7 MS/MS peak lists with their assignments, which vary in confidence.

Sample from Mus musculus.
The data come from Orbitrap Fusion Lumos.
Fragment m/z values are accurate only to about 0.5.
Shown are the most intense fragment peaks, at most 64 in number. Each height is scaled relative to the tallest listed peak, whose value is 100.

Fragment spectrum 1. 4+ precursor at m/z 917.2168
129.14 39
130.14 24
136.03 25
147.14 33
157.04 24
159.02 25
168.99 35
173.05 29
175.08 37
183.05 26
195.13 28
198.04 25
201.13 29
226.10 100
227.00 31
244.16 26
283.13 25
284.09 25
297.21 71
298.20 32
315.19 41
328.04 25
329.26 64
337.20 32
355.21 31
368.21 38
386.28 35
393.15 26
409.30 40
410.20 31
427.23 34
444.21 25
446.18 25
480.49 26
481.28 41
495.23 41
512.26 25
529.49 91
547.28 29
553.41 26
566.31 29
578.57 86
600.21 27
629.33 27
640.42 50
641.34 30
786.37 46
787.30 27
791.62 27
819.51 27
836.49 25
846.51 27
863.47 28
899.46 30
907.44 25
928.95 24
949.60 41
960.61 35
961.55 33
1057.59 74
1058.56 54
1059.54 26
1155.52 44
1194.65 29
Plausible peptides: unknown

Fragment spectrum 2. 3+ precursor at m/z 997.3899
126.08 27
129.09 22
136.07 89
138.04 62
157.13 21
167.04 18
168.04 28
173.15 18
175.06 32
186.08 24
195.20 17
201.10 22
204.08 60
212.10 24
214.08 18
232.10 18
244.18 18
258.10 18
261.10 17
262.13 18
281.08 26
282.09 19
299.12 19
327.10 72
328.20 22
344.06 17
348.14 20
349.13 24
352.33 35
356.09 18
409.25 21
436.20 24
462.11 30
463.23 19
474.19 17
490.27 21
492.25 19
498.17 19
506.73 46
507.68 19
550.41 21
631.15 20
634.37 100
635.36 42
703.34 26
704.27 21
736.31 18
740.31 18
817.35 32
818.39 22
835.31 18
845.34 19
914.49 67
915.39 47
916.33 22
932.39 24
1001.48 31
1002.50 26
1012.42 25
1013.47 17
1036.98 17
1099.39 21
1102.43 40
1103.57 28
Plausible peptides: unknown

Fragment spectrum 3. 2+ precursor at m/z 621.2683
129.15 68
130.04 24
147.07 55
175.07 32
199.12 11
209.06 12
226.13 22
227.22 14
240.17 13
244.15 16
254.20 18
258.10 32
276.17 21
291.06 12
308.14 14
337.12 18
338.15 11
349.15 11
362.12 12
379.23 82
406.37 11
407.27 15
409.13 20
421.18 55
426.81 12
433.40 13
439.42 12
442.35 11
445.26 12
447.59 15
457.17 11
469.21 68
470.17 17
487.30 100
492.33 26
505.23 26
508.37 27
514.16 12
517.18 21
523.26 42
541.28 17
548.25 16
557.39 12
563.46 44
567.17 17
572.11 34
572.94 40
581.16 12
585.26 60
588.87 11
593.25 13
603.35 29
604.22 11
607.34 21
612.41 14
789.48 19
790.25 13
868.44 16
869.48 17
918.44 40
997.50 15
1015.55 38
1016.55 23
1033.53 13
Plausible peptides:
* KPES(ph)IDSEEK (prob. 0.80)
* KPESIDS(ph)EEK (prob. 0.20)
From protein: E3 ubiquitin-protein ligase HERC2 (Herc2, Q4U2R1)
Peak identities (top candidate):
ion	m/z
y1	147.07
y2	276.17
y4	492.33
y5	607.34
y9(2+)	557.39
b2	226.13
y1-H2O	129.15
y7-H3PO4	789.48
y8-H3PO4	918.44
y9-H3PO4	1015.55
b2-NH3	209.06
b3-H2O	337.12
b4-NH3	505.23
b8-H3PO4	868.44
b9-H3PO4	997.50
precursor-H3PO4(2+)	572.11
precursor-H2O(2+)	612.41

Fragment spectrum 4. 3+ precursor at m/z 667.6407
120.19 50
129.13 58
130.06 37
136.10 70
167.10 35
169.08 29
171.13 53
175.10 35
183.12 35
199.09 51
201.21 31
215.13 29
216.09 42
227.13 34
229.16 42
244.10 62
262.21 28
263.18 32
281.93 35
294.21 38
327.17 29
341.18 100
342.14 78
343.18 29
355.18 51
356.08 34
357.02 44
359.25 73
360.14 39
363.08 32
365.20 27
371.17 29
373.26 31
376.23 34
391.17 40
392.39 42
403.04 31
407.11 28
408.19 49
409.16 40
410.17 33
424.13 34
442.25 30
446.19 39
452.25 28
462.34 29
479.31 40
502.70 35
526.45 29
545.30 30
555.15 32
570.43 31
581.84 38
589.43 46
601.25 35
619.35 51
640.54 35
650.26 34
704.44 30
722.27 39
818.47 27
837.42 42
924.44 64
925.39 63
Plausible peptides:
* VVQDFIDIFSDY(ph)ANFK (prob. 0.95)
Formula: C91H130N19O30P | Backbone bonds with an ion: 11 of 15 | From protein: Receptor-type tyrosine-protein phosphatase epsilon (Ptpre, P49446)
Peak identities:
ion	m/z
y2	294.21
y3	408.19
y4	479.31
y5	722.27
y6	837.42
y7	924.44
y10(2+)	650.26
b2	199.09
b3	327.17
b4	442.25
b5	589.43
b11(2+)	640.54
y1-H2O	129.13
y4-NH3	462.34
y5-H2O	704.44
a2	171.13
Imm-F	120.19

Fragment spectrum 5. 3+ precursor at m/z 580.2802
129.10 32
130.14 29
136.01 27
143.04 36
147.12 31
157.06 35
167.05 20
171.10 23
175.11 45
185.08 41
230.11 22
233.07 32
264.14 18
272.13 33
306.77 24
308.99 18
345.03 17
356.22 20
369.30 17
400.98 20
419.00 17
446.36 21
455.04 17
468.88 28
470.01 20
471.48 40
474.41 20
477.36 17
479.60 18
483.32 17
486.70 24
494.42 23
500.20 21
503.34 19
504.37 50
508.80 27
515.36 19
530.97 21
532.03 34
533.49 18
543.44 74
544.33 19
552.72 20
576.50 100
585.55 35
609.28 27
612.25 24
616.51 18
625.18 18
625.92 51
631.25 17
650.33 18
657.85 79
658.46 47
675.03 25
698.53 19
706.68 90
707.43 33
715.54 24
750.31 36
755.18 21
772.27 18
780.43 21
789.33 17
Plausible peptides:
* AASPYSQRPAS(ph)PTAVR (prob. 0.99)
Formula: C71H116N23O26P | Backbone bonds with an ion: 7 of 15 | From protein: Plakophilin-4 (Pkp4, Q68FH0)
Peak identities:
ion	m/z
y1	175.11
y3	345.03
y4	446.36
y5	543.44
b2	143.04
b3	230.11
b10(2+)	515.36
y1-H2O	157.06
y6-H3PO4	612.25
y8-H3PO4	780.43
y9-H3PO4(2+)	468.88
y11-H3PO4(2+)	576.50
y12(2+) or y13-H3PO4(2+)	706.68
Imm-Y	136.01
y5 iso1	544.33

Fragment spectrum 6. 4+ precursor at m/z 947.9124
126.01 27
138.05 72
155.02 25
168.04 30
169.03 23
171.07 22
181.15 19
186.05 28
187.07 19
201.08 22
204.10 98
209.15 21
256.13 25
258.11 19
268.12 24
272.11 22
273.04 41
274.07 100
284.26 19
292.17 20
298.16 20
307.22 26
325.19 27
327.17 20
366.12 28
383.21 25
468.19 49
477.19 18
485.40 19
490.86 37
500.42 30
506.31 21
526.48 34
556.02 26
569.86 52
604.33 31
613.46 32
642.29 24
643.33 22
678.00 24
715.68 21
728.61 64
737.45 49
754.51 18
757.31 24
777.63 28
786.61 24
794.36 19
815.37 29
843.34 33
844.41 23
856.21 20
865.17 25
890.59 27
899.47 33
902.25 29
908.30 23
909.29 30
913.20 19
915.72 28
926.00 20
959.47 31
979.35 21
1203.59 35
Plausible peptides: no reliable match

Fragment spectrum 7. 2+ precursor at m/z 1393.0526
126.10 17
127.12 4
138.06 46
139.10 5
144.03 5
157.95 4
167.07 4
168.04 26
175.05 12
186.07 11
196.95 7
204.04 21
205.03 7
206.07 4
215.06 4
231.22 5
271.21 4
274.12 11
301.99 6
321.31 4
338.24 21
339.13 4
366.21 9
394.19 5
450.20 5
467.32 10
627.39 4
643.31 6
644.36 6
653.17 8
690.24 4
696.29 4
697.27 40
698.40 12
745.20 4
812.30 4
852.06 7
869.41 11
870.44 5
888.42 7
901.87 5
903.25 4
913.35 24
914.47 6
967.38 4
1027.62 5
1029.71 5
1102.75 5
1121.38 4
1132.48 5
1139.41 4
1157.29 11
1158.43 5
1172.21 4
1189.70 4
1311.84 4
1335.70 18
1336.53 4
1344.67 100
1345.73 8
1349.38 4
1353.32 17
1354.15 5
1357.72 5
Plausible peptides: none found